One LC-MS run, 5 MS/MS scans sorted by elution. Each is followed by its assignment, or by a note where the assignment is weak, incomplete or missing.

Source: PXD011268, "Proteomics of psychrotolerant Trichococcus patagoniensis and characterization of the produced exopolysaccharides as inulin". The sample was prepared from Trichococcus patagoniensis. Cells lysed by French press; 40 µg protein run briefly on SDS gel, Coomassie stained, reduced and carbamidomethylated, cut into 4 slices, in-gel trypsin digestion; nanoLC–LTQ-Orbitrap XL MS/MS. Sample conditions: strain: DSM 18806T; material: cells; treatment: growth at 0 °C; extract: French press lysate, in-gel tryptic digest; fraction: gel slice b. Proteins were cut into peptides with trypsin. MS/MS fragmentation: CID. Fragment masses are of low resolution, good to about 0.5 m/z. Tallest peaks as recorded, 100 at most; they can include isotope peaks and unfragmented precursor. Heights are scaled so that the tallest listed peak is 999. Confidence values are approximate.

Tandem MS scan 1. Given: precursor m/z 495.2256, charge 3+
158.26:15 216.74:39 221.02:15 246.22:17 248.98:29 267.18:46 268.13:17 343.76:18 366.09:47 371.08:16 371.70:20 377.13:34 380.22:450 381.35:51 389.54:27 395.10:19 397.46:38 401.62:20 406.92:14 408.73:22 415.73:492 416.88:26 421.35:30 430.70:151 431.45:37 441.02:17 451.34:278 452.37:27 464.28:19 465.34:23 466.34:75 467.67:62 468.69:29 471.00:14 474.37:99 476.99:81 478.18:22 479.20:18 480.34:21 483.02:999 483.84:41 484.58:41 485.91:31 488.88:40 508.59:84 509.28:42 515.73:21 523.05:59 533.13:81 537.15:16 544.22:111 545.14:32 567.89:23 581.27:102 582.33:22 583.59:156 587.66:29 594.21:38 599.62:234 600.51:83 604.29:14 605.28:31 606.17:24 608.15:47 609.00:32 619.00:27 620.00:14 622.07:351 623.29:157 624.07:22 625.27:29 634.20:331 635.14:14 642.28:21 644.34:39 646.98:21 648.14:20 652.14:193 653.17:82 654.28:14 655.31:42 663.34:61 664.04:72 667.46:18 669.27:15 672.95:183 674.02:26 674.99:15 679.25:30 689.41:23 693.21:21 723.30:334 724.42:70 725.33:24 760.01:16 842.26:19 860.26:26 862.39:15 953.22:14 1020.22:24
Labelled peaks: 679.25 = y5, 533.13 = y9^2+, 583.59 = y10^2+ +T, 634.20 = y11^2+ +T, 483.02 = b9^2+, 474.37 = b9-H2O^2+
Hits:
1) DTTTGDTLC[+57.0215]DEKK | 90%
Formula: C58H98N16O27S
Organism: Trichococcus patagoniensis

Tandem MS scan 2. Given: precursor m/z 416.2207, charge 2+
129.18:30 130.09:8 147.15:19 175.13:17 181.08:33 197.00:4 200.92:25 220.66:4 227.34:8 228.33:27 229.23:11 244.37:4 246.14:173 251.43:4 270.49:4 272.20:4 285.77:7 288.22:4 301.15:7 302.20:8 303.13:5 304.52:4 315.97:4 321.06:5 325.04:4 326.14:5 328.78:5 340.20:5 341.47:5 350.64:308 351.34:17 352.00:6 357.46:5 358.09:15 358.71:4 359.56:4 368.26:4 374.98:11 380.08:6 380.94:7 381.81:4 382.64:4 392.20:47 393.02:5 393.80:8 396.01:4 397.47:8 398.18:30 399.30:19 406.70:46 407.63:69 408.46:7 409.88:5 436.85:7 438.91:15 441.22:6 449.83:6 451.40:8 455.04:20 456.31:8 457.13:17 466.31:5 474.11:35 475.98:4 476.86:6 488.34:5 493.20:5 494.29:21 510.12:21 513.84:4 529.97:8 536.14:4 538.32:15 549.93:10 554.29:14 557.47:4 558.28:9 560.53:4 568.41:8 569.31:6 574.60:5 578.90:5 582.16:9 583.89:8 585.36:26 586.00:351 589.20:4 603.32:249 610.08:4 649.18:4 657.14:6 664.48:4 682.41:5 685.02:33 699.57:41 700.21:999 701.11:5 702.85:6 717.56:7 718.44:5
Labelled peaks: 246.14 = y2 +VK, 474.11 = y4 +VE, 603.32 = y5 +E, 700.21 = y6 +P, 350.64 = y6^2+, 586.00 = b5, 685.02 = b6 +V, 585.36 = y5-H2O, 200.92 = a2, 701.11 = y6 13C
Hits:
1) MPEVEVK | 99%
Formula: C36H62N8O12S
Organism: Trichococcus patagoniensis

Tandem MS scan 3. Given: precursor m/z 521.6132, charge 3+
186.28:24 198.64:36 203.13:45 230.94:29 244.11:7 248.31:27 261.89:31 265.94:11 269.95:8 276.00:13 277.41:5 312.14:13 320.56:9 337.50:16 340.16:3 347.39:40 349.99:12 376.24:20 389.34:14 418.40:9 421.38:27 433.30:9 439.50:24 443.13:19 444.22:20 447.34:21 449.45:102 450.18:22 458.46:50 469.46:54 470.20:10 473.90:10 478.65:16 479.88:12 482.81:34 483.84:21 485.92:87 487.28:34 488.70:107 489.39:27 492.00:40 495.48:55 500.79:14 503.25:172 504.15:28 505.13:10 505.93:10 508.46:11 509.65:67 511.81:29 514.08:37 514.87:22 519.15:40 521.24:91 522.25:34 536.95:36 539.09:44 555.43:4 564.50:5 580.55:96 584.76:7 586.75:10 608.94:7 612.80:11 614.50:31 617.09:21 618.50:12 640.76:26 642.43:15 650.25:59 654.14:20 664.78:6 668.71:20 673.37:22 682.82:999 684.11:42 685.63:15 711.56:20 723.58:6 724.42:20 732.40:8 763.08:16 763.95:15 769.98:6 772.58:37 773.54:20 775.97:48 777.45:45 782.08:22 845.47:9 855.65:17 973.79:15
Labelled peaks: 682.82 = y13^2+, 488.70 = y9^2+ or y14^3+
Hits:
1) VVSSITSHSAGYLNK | 80%

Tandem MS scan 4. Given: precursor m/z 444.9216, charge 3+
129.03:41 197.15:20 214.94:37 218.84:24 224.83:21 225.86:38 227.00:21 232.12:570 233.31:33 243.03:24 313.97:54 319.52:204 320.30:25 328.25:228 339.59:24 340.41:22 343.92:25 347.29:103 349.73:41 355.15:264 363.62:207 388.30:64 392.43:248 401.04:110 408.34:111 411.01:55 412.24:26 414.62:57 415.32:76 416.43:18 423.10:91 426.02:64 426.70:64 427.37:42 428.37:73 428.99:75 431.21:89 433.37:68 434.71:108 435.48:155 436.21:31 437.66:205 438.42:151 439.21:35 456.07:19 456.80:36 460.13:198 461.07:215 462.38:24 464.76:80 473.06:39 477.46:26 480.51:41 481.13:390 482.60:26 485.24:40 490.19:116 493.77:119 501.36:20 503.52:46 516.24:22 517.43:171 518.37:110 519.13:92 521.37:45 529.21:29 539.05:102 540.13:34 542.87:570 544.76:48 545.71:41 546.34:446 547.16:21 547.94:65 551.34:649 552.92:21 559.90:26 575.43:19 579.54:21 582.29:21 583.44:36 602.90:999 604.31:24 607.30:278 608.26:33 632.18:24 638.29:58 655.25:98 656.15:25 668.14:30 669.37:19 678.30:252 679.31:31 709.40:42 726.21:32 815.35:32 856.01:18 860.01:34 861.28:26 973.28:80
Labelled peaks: 232.12 = y2 +GR, 347.29 = y3 +D, 460.13 = y4 +L, 607.30 = y5 +F, 678.30 = y6 +A, 815.35 = y7 +H, 408.34 = y7^2+, 464.76 = y8^2+ +L, 546.34 = y9^2+ +Y, 602.90 = y10^2+ +L, 655.25 = b5, 328.25 = b5^2+, 363.62 = b6^2+ +A, 437.66 = b7^2+ +F, 493.77 = b8^2+ +L, 551.34 = b9^2+ +D, 355.15 = b6-NH3^2+ or b6-H2O^2+, 608.26 = y5 13C, 656.15 = b5 13C, 679.31 = y6 13C
Hits:
1) KLYLHAFLDGR | 70%
2) KIYLHAFLDGR | 25%
Mass alone cannot separate the I and L versions.

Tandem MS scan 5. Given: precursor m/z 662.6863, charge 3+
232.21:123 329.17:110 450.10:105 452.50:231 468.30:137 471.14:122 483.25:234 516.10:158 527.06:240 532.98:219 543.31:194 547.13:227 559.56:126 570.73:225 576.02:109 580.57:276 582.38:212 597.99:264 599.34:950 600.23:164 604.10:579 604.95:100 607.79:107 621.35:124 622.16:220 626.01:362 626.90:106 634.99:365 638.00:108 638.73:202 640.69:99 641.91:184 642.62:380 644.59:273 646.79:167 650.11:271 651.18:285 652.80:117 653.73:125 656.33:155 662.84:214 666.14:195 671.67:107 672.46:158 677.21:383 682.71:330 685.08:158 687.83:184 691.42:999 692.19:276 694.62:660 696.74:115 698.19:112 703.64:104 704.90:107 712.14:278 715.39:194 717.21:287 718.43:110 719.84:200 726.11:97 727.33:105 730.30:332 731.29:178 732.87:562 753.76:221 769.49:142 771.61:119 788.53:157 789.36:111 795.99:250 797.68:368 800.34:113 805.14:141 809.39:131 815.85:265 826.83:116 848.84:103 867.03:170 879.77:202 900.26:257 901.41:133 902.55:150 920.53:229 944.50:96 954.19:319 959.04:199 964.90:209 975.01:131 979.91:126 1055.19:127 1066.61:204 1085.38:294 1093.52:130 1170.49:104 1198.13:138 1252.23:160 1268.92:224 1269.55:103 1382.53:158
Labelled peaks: 547.13 = y5, 604.10 = y6 +G, 717.21 = y7 +I, 694.62 = y14^2+, 730.30 = y15^2+ +A, 527.06 = b5, 727.33 = b7 +AE, 1085.38 = b11, 543.31 = b11^2+, 599.34 = b12^2+ +L, 1269.55 = b13 +A, 634.99 = b13^2+, 1382.53 = b14 +I, 691.42 = b14^2+, 682.71 = b14-H2O^2+, 604.95 = y6 13C
Hits:
1) ELNGLAESASILAIGEAEAK | 90%
Formula: C85H144N22O32
Organism: Trichococcus patagoniensis